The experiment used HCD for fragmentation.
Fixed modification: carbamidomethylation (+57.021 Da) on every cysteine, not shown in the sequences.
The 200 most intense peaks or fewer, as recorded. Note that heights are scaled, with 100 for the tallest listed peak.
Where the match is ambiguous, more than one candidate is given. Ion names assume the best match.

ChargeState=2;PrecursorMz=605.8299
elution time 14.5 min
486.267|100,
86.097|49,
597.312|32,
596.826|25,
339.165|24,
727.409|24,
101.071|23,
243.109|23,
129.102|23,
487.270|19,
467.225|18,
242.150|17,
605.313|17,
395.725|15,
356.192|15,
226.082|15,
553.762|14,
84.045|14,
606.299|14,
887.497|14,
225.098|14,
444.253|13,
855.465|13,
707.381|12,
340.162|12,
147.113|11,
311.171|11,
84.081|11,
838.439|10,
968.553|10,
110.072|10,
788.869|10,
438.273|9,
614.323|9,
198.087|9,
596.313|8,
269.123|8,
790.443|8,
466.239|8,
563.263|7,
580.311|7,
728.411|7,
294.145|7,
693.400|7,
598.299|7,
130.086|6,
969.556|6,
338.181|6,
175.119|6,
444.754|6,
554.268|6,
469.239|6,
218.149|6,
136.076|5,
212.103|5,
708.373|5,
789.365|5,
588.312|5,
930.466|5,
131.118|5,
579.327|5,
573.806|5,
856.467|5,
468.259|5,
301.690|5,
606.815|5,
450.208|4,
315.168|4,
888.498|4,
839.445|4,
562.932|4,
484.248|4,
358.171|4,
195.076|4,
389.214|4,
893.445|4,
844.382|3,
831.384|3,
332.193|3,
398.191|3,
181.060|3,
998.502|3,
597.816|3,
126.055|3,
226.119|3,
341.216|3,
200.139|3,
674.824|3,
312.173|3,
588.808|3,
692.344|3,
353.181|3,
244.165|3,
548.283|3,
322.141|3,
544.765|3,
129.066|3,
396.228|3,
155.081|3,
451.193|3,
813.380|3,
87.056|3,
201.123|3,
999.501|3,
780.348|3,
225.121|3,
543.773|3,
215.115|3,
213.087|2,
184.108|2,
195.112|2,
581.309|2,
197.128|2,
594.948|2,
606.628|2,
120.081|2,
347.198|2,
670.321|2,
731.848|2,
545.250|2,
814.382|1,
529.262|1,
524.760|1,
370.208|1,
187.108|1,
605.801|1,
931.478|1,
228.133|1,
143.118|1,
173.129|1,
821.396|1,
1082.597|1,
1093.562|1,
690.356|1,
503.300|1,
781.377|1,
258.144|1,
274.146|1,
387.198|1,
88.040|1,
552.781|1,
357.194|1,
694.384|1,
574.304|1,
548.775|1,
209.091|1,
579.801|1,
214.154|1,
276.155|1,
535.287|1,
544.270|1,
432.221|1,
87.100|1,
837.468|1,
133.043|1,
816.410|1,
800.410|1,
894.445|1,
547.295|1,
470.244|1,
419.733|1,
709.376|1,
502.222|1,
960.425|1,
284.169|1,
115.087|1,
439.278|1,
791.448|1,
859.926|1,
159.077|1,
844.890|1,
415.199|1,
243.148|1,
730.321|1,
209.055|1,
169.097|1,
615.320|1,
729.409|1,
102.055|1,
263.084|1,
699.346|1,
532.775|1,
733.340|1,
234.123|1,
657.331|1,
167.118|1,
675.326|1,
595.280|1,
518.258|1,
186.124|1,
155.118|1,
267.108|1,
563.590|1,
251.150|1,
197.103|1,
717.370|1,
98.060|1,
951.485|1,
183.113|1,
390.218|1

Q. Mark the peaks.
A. 147.113 y(1) +K; 218.149 y(2) +A; 332.193 y(3) +N; 389.214 y(4) +G; 486.267 y(5) +P; 614.323 y(6) +Q; 727.409 y(7) +L; 855.465 y(8) +Q; 968.553 y(9) +L; 1082.597 y(10) +N; 243.109 b(2) +QN; 356.192 b(3) +L; 484.248 b(4) +Q; 129.102 y(1)-18; 130.086 y(1)-17; 200.139 y(2)-18; 201.123 y(2)-17; 315.168 y(3)-17; 469.239 y(5)-17; 838.439 y(8)-17; 225.098 b(2)-18; 226.082 b(2)-17; 338.181 b(3)-18; 339.165 b(3)-17; 466.239 b(4)-18; 467.225 b(4)-17; 579.327 b(5)-18; 580.311 b(5)-17; 707.381 b(6)-18; 708.373 b(6)-17; 101.071 a(1); 215.115 a(2); 596.826 prec-18^2; 597.312 prec-17^2; 155.081 int PG; 214.154 int LQ-28; 226.119 int QP; 228.133 int NL; 242.150 int LQ; 269.123 int PGN; 340.162 int PGNA; 370.208 int QLQ; 84.045 Q-17 immonium; 84.081 K-17 immonium; 86.097 L/I immonium; 87.056 N immonium; 87.100 L/I immonium 13C; 357.194 b(3) 13C; 390.218 y(4) 13C; 470.244 y(5)-17 13C; 487.270 y(5) 13C; 581.309 b(5)-17 13C; 597.816 prec-17^2 13C; 615.320 y(6) 13C; 709.376 b(6)-17 13C; 728.411 y(7) 13C; 729.409 y(7) 13C2; 839.445 y(8)-17 13C; 856.467 y(8) 13C; 969.556 y(9) 13C

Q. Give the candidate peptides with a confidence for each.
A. QNLQLQPGNAK (0.99)